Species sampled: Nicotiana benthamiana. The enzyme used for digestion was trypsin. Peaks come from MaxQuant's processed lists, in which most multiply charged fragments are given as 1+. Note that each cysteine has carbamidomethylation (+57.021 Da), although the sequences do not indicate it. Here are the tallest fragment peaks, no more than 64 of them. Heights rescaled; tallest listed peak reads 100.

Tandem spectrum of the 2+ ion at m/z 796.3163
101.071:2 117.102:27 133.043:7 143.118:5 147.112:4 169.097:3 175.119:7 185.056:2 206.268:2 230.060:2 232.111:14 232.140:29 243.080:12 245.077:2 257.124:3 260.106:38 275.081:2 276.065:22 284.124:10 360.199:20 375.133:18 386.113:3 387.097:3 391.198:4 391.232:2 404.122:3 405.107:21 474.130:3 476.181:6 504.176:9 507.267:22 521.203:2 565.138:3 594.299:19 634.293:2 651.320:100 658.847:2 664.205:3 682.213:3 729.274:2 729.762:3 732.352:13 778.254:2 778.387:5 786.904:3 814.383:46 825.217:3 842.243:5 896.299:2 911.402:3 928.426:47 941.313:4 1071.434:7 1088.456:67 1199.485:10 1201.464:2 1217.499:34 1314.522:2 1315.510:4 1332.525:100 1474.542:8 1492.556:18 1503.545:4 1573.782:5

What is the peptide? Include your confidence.
  VCDECNYGSFQGR | near certain

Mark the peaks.
m/z 101.071: Imm-Q
m/z 133.043: Imm-C(cam)
m/z 175.119: y1
m/z 232.111: a2
m/z 232.140: y2
m/z 245.077: int DE
m/z 260.106: b2
m/z 275.081: int CN
m/z 276.065: int CD
m/z 360.199: y3
m/z 375.133: b3
m/z 386.113: int ECN-H2O
m/z 387.097: int CDE-H2O
m/z 404.122: int ECN
m/z 405.107: int CDE
m/z 476.181: a4
m/z 504.176: b4
m/z 507.267: y4
m/z 565.138: int CDEC
m/z 594.299: y5
m/z 634.293: y6-NH3
m/z 651.320: y6
m/z 664.205: b5
m/z 778.254: b6
m/z 814.383: y7
m/z 911.402: y8-NH3
m/z 928.426: y8
m/z 941.313: b7
m/z 1071.434: y9-NH3
m/z 1088.456: y9
m/z 1199.485: y10-H2O
m/z 1217.499: y10
m/z 1314.522: y11-H2O
m/z 1315.510: y11-NH3
m/z 1332.525: y11
m/z 1474.542: y12-H2O
m/z 1492.556: y12

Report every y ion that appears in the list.
y1, y2, y3, y4, y5, y6, y7, y8, y9, y10, y11 and y12.

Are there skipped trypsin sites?
No, none.

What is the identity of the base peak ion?
That peak, m/z 651.320, is y6: the last 6 residues (GSFQGR), charge 1+.

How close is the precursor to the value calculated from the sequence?
Theory gives m/z 796.3168; the error is then -0.7 ppm.